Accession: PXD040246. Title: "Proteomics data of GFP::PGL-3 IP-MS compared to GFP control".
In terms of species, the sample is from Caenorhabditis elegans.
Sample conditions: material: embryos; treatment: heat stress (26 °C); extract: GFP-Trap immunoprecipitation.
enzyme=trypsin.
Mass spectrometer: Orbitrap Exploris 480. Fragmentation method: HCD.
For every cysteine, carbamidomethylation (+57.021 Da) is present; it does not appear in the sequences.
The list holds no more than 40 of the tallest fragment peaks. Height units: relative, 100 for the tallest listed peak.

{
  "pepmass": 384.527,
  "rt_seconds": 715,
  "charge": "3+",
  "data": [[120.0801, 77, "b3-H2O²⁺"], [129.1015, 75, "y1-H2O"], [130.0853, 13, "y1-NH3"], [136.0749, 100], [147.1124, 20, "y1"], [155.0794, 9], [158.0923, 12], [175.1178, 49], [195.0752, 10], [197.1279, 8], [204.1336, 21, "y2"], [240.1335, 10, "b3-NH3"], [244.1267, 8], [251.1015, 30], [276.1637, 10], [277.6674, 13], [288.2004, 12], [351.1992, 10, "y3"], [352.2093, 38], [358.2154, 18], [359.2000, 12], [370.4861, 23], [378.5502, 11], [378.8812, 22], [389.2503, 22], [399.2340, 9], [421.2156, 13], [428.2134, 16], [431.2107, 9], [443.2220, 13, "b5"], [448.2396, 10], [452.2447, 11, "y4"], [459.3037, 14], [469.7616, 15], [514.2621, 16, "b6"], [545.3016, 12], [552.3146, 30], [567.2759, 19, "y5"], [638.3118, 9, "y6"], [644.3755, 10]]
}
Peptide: KAGEGAADTFGK, probability 0.99
Chemical formula: C49H78N14O18
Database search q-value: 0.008
Observed mass: 1150.559 Da
Residues whose order the peaks leave open: K1-G5